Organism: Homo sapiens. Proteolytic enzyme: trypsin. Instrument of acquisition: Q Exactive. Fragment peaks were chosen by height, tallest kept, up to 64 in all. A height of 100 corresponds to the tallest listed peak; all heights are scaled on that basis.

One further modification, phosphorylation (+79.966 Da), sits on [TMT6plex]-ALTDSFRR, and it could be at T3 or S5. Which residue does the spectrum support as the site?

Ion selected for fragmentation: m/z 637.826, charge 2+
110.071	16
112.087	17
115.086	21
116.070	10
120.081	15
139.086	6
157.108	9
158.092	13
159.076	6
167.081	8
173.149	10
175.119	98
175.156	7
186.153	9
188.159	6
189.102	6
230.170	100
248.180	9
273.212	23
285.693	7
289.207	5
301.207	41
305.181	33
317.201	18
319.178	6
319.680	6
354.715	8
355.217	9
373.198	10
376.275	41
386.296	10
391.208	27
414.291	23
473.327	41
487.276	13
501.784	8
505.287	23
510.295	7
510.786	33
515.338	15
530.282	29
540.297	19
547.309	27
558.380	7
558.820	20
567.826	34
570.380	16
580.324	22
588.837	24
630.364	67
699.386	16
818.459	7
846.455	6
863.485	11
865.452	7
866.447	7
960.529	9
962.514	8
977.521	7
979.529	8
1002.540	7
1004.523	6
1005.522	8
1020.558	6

S5 bears the modification, and the peptide is [TMT6plex]-ALTDS[Phospho]FRR. It is S5, and not T3, that fits b3 at 515.338 and b4 at 630.364.

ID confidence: 0.99
Annotated peaks: {"175.119": "y1", "301.207": "b1", "414.291": "b2", "515.338": "b3", "630.364": "b4", "157.108": "y1-H2O", "158.092": "y1-NH3", "547.309": "y4-H3PO4", "699.386": "b5-H3PO4", "846.455": "b6-H3PO4", "501.784": "b7-H3PO4(2+)", "273.212": "a1", "386.296": "a2", "588.837": "prec-H3PO4(2+)", "112.087": "R-NH3 immonium", "120.081": "F immonium", "230.170": "cleaved tag"}